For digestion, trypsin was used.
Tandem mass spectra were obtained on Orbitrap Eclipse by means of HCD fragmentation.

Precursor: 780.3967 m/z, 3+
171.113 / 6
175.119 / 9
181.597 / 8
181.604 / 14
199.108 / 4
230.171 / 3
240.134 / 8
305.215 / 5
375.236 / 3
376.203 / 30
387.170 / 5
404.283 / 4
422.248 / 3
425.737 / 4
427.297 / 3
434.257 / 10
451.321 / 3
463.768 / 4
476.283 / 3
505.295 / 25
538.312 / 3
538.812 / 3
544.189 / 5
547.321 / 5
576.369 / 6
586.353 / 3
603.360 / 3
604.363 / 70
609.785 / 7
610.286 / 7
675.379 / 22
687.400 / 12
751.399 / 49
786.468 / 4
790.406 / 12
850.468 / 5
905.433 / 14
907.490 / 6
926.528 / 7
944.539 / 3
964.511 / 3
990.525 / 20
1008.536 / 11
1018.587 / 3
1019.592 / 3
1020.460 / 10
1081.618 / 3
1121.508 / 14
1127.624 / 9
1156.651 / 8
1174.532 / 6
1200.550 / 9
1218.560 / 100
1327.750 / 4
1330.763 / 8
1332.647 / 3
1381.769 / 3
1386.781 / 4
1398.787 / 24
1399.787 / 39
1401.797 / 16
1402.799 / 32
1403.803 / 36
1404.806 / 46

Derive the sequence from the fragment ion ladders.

The 3+ precursor ion, m/z 780.3967, has neutral mass 2338.168 Da.

y ladder, starting at 19.018 for water plus a proton, read from the C-terminus:
y1 175.119: +156.101 = R
y3 375.236: +200.117 = perhaps L/I + S, or T + V (order unknown)
y4 476.283: +101.047 = T
y5 547.321: +71.038 = A
y6 675.379: +128.058 = Q
y7 790.406: +115.027 = D
y8 905.433: +115.027 = D
y9 1020.460: +115.027 = D
y10 1121.508: +101.048 = T
y11 1218.560: +97.052 = P
Whole peptide (MH+) minus the last y ion: 1120.62 = an unassigned stretch

For the b series, read from the N-terminus and start from a proton (1.007):
b1 434.257: +433.250 = E with the terminal +304.21
b2 505.295: +71.038 = A
b3 604.363: +99.068 = V
b4 751.399: +147.036 = M(+15.99)
b5 850.468: +99.069 = V
b6 907.490: +57.022 = G
b7 1008.536: +101.046 = T

Across the two ladders, b 1008.536 to the complement of y 1218.560: 113.09 = L/I

These singly charged ions give only part of the sequence: [TMTpro]-EAVM[Oxidation]VGTLPTDDDQAT[gap 200.117]R. I and L are not distinguished.

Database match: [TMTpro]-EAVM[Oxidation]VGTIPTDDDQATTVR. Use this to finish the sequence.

TV accounts for the 200.117 gap (calc. 200.116).
Peptide mass: 2338.165 Da (calculated).

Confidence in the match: almost certain, 99%
Matched peaks: internal AV = 171.11 | y_1 = 175.12 | internal PT = 199.11 | cleaved tag = 305.22 | y_3 = 375.24 | b_1 = 434.26 | y_4 = 476.28 | b_2 = 505.30 | internal PTDDD = 544.19 | y_5 = 547.32 | a_3 = 576.37 | b_3-H2O = 586.35 | b_3 = 604.36 | y_11++ = 609.79 | y_11++ 13C = 610.29 | y_6 = 675.38 | b_4-CH4SO = 687.40 | b_4 = 751.40 | b_5-CH4SO = 786.47 | y_7 = 790.41 | b_5 = 850.47 | y_8 = 905.43 | b_6 = 907.49 | b_7-CH4SO = 944.54 | b_7-H2O = 990.53 | b_7 = 1008.54 | y_9 = 1020.46 | y_10 = 1121.51 | y_11-H2O = 1200.55 | y_11 = 1218.56